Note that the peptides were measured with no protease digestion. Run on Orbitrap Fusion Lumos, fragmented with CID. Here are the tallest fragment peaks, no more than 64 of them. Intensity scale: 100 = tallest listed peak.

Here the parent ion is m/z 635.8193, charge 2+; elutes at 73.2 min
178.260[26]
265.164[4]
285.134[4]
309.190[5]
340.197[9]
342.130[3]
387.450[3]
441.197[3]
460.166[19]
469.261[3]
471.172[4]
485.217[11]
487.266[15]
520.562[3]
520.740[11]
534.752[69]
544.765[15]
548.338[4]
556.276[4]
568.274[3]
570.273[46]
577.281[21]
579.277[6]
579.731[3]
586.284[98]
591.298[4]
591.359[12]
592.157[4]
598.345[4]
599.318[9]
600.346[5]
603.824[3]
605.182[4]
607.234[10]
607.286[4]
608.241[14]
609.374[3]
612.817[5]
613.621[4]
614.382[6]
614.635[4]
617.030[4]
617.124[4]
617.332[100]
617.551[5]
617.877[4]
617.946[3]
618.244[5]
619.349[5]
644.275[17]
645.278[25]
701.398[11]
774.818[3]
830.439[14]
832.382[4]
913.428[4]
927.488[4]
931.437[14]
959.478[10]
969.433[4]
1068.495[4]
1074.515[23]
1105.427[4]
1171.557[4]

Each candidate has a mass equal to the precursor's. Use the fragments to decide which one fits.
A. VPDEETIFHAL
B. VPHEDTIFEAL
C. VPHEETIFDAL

Choice A, VPDEETIFHAL.

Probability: 0.99
Explained peaks:
340.20  y3
487.27  y4
600.35  y5
701.40  y6
830.44  y7
959.48  y8
1074.52  y9
1171.56  y10
586.28  y10²⁺
441.20  b4
931.44  b8
1068.50  b9
534.75  b9²⁺
570.27  b10²⁺
577.28  y10-H2O²⁺
913.43  b8-H2O
285.13  FH internal
342.13  PDE internal
471.17  PDEE internal